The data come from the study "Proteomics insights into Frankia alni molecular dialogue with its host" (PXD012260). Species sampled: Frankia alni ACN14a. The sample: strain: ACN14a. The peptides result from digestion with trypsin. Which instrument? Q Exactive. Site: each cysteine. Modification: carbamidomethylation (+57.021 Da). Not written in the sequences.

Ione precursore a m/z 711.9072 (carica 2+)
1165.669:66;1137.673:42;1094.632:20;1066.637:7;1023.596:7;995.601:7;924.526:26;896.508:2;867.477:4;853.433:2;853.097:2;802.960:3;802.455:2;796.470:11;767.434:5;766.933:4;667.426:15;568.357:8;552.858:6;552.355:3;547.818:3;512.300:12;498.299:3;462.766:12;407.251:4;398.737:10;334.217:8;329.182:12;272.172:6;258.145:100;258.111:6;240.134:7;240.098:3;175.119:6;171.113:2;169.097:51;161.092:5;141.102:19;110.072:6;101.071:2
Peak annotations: 161.092 [y2 +AA]; 258.145 [y3 +P]; 329.182 [y4 +A]; 568.357 [b5]; 667.426 [b6 +V]; 796.470 [b7 +E]; 398.737 [b7^2+]; 924.526 [b8 +Q]; 462.766 [b8^2+]; 1023.596 [b9 +V]; 512.300 [b9^2+]; 1094.632 [b10 +A]; 547.818 [b10^2+]; 1165.669 [b11 +A]; 240.134 [y3-H2O]; 995.601 [a9]; 1066.637 [a10]; 1137.673 [a11]; 141.102 [int. AP-CO]; 169.097 [int. AP]; 171.113 [int. VA]; 101.071 [imm. Q]
ID: RVVNVVEQVAAPAA
How sure: 0.99
PTMs: none; Formula: C62H107N19O19; Monoisotopic mass: 1421.7991 Da; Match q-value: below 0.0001; Organism: Frankia alni